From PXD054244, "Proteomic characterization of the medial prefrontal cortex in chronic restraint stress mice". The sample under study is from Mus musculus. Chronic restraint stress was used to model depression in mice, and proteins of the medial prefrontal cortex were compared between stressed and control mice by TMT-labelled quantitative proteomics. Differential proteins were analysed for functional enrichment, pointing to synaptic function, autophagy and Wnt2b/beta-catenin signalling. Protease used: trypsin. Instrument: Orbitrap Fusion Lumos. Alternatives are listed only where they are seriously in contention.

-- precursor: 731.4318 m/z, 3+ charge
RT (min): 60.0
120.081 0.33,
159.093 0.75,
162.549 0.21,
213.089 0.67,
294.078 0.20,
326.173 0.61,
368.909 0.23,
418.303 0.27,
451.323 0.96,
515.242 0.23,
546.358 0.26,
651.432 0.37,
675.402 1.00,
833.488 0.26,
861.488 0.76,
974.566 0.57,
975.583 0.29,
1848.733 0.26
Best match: [TMTpro]-LQEWLPDLLETVK[TMTpro], 90%
Formula: C90[13C]14H168N18[15N]4O28 | Organism: Mus musculus | Precursor neutral mass: 2191.274 Da | Order not shown by the fragments: P6-E10, T11-V12
Peak annotations: 451.323 -> y1 | 651.432 -> y3 | 418.303 -> b1 | 546.358 -> b2 | 675.402 -> b3 | 861.488 -> b4 | 974.566 -> b5 | 833.488 -> a4 | 213.089 -> int PD | 326.173 -> int LPD | 159.093 -> immonium W